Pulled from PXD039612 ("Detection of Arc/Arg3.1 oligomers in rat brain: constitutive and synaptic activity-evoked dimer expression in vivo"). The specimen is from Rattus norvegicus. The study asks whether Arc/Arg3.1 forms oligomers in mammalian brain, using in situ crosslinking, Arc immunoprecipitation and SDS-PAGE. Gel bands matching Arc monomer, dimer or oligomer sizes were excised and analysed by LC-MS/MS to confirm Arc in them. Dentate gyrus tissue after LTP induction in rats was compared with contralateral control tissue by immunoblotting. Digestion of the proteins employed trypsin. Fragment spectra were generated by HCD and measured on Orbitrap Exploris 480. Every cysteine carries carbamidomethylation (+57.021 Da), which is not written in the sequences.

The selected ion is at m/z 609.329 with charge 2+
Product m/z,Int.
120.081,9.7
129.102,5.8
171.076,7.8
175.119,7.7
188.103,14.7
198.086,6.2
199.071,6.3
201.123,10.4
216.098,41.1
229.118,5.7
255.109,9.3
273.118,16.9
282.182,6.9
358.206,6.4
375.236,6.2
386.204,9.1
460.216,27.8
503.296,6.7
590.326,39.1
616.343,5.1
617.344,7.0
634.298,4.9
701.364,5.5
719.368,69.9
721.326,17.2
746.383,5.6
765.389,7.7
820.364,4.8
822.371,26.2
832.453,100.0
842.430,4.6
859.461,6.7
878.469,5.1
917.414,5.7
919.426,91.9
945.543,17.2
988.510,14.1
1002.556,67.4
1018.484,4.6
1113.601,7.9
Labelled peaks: 832.45: y7; 719.37: y6; 1002.56: y9; 216.10: b2; 590.33: y5; 945.54: y8; 273.12: b3; 188.10: a2; 201.12: int. LS; 255.11: b3-H2O; 386.20: b4; 175.12: y1; 503.30: y4; 358.21: y3-NH3; 199.07: b2-NH3; 375.24: y3; 198.09: b2-H2O; 701.36: y6-H2O
Candidates, best first:
1) NTGLLESQLSR, 99%
Modified residues: none
Molecular formula: C50H88N16O19
Bond coverage: 8 of 10
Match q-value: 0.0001
Protein match: TNF receptor-associated factor (Traf3, A0A0G2K7X2)
Taxon: Rattus norvegicus
Observed mass: 1216.643 Da
Residues the ladder does not order: N1-T2, L9-S10